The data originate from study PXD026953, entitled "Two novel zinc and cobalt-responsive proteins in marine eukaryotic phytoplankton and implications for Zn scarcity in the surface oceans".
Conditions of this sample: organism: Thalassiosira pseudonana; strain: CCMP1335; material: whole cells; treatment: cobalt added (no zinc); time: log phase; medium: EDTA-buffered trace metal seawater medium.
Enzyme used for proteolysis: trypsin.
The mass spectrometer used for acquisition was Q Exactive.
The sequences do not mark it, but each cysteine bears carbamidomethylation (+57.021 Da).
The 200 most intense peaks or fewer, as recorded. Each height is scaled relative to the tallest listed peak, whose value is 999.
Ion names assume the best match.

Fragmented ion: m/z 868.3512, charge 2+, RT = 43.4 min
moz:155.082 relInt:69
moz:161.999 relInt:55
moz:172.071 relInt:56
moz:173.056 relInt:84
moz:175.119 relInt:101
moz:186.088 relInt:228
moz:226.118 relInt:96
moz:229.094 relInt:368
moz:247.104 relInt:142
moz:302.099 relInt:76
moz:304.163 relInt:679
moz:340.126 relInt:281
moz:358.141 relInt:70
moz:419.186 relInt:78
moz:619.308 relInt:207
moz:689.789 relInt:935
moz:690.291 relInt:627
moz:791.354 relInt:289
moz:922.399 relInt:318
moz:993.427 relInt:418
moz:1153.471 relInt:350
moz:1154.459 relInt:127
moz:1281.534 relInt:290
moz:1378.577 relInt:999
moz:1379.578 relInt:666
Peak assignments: internal PG 155.082, b2 173.056, y1 175.119, internal GQ 186.088, internal QP 226.118, y2 304.163, b4-H2O 340.126, b4 358.141, y3 419.186, y5 619.308, y13 2+ 689.789, y13 2+ isotope 690.291, y7 791.354, y8 922.399, y9 993.427, y10 1153.471, y12 1281.534, y13 1378.577, y13 isotope 1379.578
Peptide call: GDGQPGACAMGDTVDER
Estimated probability: 99%
Molecular formula: C66H106N22O29S2
Theoretical neutral mass: 1734.6937 Da
Explained intensity: 89%
Protein: Alkaline phosphatase (THAPSDRAFT_260835, B8BQ67)
Stretches of unproven order: G1-D2, G3-Q4, G6-A7, G11-D12, T13-V14